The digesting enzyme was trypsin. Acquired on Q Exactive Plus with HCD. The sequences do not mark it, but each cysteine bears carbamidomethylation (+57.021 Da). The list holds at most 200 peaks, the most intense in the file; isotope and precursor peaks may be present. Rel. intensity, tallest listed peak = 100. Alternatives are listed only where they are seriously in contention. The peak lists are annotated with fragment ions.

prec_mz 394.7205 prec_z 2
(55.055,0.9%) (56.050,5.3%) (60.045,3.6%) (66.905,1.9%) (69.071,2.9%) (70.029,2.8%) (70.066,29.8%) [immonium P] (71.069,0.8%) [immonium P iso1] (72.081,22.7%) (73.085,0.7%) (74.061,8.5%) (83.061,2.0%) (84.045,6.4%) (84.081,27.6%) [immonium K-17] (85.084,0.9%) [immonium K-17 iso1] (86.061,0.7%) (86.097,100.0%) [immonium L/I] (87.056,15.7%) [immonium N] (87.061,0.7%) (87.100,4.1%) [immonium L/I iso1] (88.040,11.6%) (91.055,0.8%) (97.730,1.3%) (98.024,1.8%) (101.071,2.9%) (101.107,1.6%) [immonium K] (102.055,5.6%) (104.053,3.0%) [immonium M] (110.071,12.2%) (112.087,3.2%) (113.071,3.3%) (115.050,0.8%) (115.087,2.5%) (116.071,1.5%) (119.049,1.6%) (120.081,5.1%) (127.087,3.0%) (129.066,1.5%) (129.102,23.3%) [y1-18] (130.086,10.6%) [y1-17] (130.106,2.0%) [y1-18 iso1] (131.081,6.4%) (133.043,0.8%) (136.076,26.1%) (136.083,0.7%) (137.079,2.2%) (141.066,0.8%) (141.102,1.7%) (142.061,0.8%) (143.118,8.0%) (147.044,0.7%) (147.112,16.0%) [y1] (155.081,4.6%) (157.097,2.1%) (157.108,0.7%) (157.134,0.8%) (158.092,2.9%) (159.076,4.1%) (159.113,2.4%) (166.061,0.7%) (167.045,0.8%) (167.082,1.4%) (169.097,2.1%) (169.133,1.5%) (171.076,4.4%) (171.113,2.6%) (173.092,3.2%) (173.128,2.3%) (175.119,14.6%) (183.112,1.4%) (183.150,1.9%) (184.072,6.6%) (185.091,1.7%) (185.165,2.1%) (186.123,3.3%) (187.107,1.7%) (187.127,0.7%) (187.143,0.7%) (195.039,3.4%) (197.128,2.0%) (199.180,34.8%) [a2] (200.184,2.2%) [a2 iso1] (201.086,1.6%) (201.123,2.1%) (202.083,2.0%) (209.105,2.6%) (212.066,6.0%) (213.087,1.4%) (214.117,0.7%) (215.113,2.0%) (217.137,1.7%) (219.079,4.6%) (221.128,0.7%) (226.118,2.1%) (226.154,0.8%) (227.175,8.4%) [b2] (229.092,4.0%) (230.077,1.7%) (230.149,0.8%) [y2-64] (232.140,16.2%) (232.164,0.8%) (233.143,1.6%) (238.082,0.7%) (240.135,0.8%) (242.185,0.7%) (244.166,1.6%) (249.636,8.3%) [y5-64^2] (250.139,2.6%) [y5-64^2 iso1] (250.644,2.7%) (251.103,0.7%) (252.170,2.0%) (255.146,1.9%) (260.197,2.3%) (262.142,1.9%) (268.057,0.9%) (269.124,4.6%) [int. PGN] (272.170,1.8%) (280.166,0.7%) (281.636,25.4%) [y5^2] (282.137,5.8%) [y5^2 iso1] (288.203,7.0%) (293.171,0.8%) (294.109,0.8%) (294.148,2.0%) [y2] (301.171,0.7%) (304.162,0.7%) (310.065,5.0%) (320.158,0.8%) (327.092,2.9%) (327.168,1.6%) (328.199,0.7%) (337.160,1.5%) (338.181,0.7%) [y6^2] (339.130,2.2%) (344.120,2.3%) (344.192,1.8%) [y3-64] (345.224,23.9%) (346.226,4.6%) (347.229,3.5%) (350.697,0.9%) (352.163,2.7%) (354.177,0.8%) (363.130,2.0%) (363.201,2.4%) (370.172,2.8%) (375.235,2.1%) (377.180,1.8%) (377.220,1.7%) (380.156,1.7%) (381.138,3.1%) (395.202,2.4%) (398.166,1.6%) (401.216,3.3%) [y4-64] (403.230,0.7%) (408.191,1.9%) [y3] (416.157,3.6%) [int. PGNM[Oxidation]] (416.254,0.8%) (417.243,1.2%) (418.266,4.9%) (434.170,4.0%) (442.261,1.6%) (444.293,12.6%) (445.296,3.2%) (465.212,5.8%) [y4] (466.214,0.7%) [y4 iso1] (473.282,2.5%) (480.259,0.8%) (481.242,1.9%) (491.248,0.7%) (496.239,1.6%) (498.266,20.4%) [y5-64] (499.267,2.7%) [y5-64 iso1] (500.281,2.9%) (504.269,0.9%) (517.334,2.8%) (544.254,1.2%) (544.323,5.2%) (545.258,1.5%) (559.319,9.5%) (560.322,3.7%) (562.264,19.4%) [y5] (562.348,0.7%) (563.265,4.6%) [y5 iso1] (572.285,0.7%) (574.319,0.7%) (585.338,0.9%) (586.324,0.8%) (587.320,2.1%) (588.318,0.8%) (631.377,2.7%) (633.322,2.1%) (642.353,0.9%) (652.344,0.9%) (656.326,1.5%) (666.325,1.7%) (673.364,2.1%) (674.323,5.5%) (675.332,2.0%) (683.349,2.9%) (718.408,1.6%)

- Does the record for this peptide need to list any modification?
  Yes, the peptide carries oxidation on M6.

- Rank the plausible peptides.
  ILPGNM[Oxidation]K, firm
Looks chimeric with: NNDVIGR [z=2] - y1 175.119, b2 229.092, y2 232.140, b3 344.120, y3 345.224, y4 444.293, y5 559.319, y6 673.364